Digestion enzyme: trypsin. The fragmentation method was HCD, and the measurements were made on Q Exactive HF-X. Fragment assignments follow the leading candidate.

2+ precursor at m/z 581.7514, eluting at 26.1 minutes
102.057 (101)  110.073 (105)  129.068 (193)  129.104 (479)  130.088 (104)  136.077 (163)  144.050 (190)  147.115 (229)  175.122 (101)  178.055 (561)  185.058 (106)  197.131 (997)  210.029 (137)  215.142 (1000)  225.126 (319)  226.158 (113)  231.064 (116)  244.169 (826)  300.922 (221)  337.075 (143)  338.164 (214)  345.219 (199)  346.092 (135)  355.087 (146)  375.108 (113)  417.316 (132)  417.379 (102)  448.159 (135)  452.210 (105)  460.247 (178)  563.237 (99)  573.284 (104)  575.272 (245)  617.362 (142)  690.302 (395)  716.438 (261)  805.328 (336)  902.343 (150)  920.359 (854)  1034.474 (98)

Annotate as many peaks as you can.
147.12 (y1); 244.17 (y2); 345.22 (y3); 460.25 (y4); 575.27 (y5); 690.30 (y6); 805.33 (y7); 920.36 (y8); 129.10 (y1-H2O); 130.09 (y1-NH3); 226.16 (y2-H2O); 902.34 (y8-H2O); 225.13 (b2-H2O); 102.06 (a1); 215.14 (a2); 231.06 (DD internal); 346.09 (DDD internal)

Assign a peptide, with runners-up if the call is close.
EIDDDDDTPK, probability 99%

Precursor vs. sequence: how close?
That is an error of +18.0 ppm, since the calculated m/z is 581.7409.

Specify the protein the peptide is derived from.
Probable DNA-directed RNA polymerase subunit delta (rpoE, A0AB35G128, Leuconostoc gelidum), residues 93 to 102 (shared; other genes: 1).

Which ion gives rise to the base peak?
m/z 215.142: a2, the first 2 residues (EI), charge 1+, minus CO.